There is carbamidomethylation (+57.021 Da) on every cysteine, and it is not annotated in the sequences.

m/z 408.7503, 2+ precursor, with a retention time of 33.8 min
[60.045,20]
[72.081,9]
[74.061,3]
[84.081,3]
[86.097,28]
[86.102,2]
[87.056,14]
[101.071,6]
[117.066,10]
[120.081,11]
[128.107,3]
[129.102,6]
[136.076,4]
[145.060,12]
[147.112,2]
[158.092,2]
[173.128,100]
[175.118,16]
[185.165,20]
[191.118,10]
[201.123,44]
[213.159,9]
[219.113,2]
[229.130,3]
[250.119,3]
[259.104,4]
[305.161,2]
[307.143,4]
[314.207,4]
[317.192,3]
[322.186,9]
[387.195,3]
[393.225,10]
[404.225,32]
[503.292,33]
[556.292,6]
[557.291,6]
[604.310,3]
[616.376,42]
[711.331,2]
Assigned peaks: 175.12 = y1 | 317.19 = y3 | 404.23 = y4 | 503.29 = y5 | 616.38 = y6 | 201.12 = b2 | 314.21 = b3 | 158.09 = y1-NH3 | 229.13 = y2-NH3 | 387.20 = y4-NH3 | 74.06 = a1 | 173.13 = a2 | 185.17 = internal-VI-CO | 213.16 = internal-VI | 60.05 = immonium S | 72.08 = immonium V | 86.10 = immonium L/I
Hits:
* TVIVSAAR	very high, 99%
Calculated mass: 815.4865 Da; Precursor mass error: -0.6 ppm; Share of listed intensity explained: 73%; Cleavages seen: 5 of 7; Source protein: acetyl-CoA C-acetyltransferase (BATR1942_10390, A0ABM5LYN8); Position in protein: 4-11; Organism: Bacillus atrophaeus; Residues whose order the peaks leave open: T1-V2

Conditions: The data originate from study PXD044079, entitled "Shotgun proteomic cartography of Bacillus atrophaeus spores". Organism: Bacillus atrophaeus ATCC 9372. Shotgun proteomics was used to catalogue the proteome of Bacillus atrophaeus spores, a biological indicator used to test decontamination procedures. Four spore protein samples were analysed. Digestion: trypsin. The mass spectrometer was Q Exactive HF.